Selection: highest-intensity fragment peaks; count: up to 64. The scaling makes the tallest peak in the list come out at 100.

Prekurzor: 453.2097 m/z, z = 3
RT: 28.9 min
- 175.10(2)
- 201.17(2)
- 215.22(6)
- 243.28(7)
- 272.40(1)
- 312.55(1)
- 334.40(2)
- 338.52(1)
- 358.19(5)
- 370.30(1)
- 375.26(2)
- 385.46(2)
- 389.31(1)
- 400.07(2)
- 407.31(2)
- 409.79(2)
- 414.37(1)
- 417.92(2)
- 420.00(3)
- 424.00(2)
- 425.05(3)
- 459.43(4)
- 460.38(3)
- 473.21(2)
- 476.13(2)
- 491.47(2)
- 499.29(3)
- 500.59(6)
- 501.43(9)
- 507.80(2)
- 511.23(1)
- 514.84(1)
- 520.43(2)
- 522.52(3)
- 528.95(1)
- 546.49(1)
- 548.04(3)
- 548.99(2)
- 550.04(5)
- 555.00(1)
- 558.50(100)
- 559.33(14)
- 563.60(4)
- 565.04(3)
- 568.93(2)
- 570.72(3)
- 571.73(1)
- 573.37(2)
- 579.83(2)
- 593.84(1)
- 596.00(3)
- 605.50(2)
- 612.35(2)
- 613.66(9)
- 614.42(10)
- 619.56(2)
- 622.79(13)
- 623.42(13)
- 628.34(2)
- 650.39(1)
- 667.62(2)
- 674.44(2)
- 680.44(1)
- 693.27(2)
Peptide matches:
#1 LEDMAMAHHFR [0.99]
Modified residues: none
Explained intensity: 45%
Bonds covered: 4 of 10
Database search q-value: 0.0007
Species: Mus musculus
Assignments:
mz,ion
215.22,a2
243.28,b2
358.19,b3
459.43,y3
558.50,y9^2
622.79,y10^2

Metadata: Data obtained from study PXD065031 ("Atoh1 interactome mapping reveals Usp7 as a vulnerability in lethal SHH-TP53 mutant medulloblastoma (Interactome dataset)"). The biological material was derived from Mus musculus. Experimental condition: material: SHH medulloblastoma tumor; health: SHH medulloblastoma; extract: Flag/HA tandem affinity purification, on-bead trypsin digest. The sample was digested using trypsin. The mass spectrometer used was LTQ Orbitrap Velos, with CID as the fragmentation method. Fragment tolerance: 0.5 m/z.